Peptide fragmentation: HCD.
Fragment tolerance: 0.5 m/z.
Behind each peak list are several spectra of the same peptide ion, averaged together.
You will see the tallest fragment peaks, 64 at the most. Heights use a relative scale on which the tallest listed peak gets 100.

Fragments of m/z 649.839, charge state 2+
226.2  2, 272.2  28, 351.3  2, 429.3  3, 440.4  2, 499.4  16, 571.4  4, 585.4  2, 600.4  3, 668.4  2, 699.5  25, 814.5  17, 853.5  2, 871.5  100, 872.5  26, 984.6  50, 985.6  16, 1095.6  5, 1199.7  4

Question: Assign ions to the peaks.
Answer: 871.5 y9, 984.6 y10, 272.2 y2, 872.5 y9 13C, 699.5 y7, 814.5 y8, 499.4 y5, 985.6 y10 13C, 1095.6 y11-NH3, 1199.7 y12, 600.4 b6

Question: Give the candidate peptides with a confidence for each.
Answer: VSQLGDEAAGVPR
Estimated confidence: 99%

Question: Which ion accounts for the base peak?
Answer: The peak at m/z 871.5 is y9: the last 9 residues (GDEAAGVPR), charge 1+.